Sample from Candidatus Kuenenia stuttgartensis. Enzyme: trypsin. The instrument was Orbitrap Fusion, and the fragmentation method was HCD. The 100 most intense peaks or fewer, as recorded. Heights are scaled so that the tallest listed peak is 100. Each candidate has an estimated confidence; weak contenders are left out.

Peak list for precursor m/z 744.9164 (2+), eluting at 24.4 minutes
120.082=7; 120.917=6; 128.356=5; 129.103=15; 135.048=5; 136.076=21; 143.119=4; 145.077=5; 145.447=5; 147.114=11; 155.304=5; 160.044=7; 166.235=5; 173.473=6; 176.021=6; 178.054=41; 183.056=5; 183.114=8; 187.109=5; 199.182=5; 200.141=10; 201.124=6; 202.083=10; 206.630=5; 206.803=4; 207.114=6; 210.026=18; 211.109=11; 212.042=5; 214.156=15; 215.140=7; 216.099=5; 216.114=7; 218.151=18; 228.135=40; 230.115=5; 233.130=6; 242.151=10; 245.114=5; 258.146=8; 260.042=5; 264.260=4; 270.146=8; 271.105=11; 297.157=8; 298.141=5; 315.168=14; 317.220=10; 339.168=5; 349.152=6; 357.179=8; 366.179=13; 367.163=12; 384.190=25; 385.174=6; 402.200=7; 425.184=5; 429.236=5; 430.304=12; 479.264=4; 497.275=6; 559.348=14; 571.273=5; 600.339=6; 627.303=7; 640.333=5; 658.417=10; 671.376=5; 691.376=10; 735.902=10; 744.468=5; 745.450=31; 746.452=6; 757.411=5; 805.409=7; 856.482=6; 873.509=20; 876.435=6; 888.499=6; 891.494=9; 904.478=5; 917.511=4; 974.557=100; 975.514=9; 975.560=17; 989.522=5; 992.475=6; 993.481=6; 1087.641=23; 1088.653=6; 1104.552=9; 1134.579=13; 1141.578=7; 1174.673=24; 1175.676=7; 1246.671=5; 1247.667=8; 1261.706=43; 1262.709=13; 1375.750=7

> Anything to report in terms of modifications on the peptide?
No, none to report.

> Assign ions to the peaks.
129.103,y1-18
147.114,y1
187.109,internal SV
200.141,a2
201.124,y2-17
202.083,internal NS
211.109,b2-17
215.140,internal IT
216.099,internal QS
218.151,y2
228.135,b2
230.115,internal TQ
297.157,b3-18
298.141,b3-17
315.168,b3
317.220,y3
384.190,b4-18
385.174,b4-17
402.200,b4
429.236,internal SVEL
430.304,y4
479.264,y9-17(2+)
497.275,b5-18
559.348,y5
658.417,y6
856.482,y8-17
873.509,y8
974.557,y9
975.560,y9 isotope
1087.641,y10
1088.653,y10 isotope
1174.673,y11
1175.676,y11 isotope
1261.706,y12
1262.709,y12 isotope
1375.750,y13

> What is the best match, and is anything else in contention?
INSSITQSVELVAK - 0.99

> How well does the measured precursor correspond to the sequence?
Computed m/z 744.9170, giving -0.9 ppm error.

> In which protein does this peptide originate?
Phosphate acyltransferase (plsX, Q1PYH2, Kuenenia stuttgartiensis), residues 79 to 92.

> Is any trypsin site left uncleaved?
Zero.